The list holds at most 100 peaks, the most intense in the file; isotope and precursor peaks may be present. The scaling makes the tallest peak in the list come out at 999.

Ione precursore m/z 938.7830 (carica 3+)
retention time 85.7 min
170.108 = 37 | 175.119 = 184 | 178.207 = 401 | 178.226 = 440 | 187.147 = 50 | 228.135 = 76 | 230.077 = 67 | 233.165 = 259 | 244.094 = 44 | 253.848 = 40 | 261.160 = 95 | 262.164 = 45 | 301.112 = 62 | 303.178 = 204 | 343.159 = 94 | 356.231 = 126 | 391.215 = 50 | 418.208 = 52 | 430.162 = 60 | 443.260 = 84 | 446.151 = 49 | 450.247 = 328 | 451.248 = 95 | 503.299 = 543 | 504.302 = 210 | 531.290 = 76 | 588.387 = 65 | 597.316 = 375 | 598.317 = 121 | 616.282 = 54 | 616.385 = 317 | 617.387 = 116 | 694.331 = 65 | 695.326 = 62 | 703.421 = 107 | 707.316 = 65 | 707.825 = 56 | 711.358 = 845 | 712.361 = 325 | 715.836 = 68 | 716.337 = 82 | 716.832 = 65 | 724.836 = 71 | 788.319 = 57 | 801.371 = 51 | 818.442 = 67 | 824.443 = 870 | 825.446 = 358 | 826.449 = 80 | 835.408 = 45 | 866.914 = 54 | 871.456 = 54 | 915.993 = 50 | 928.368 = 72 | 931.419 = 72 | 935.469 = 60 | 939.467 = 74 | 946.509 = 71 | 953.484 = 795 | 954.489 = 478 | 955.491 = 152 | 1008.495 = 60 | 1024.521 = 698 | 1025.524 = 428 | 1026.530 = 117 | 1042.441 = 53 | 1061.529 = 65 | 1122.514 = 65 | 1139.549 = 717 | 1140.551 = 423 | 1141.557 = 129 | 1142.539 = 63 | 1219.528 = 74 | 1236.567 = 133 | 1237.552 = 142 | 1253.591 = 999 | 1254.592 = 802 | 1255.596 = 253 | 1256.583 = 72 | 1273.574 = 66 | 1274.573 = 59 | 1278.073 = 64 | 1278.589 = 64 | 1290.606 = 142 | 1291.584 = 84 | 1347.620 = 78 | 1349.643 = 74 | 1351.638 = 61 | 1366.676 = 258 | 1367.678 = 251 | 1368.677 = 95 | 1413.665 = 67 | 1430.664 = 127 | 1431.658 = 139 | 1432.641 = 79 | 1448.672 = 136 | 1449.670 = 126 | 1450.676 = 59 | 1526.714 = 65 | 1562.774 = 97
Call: IFK(+114.04)ISDQDNDGTLNDAELNFFQR, probability 99%
Mods: a diglycine remnant of ubiquitin on K3 | Monoisotopic mass: 2813.3257 Da | Precursor error: +0.5 ppm | Intensity explained: 82% | Backbone bonds with an ion: 20 of 22 | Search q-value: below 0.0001 | Source protein: Mitochondrial Rho GTPase 1 (RHOT1, Q8IXI2) | Protein's organism: Homo sapiens | Measured neutral mass: 2813.327 Da | Residues the ladder does not order: I1-F2, N9-D10
Fragment matches: y(1)+ 175.119, y(2)+ 303.178, y(3)+ 450.247, y(4)+ 597.316, y(5)+ 711.358, y(6)+ 824.443, y(7)+ 953.484, y(8)+ 1024.521, y(9)+ 1139.549, y(10)+ 1253.591, y(11)+ 1366.676, b(2)+ 261.160, b(3)+ 503.299, b(4)+ 616.385, b(5)+ 703.421, b(6)+ 818.442, b(7)+ 946.509, b(8)+ 1061.529, b(10)+ 1290.606, b(11)+ 1347.620, b(12)+ 1448.672, b(12)++ 724.836, b(21)++ 1256.583, y(5)-NH3+ 694.331, y(7)-H2O+ 935.469, y(9)-NH3+ 1122.514, y(10)-NH3+ 1236.567, y(11)-NH3+ 1349.643, b(10)-NH3+ 1273.574, b(12)-H2O+ 1430.664, b(12)-H2O++ 715.836, a(2)+ 233.165, a(4)+ 588.387, int. LN 228.135, int. DN 230.077, int. DQ 244.094, int. NDA 301.112, int. K(+114.04)I 356.231, int. K(+114.04)IS 443.260, int. SDQD 446.151, y(3)+ isotope 451.248, b(3)+ isotope 504.302, y(4)+ isotope 598.317, b(4)+ isotope 617.387, y(5)+ isotope 712.361, b(12)-H2O++ isotope 716.337, y(6)+ isotope 825.446, y(6)+ 2nd isotope 826.449, y(7)+ isotope 954.489, y(7)+ 2nd isotope 955.491, y(8)+ isotope 1025.524, y(8)+ 2nd isotope 1026.530, y(9)+ isotope 1140.551, y(9)+ 2nd isotope 1141.557, y(10)+ isotope 1254.592, y(10)+ 2nd isotope 1255.596, b(10)-NH3+ isotope 1274.573, y(11)+ isotope 1367.678, y(11)+ 2nd isotope 1368.677, b(12)-H2O+ isotope 1431.658, b(12)+ isotope 1449.670, b(12)+ 2nd isotope 1450.676

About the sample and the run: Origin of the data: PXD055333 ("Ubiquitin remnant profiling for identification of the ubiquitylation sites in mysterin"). Organism: Homo sapiens. Experimental condition: strain: HEK293T; material: cells; genotype: mysterin wild type overexpression; extract: K-ε-GG ubiquitin remnant peptide enrichment. The digesting enzyme was trypsin. Instrument used: Orbitrap Fusion Lumos. Fragmentation used: HCD.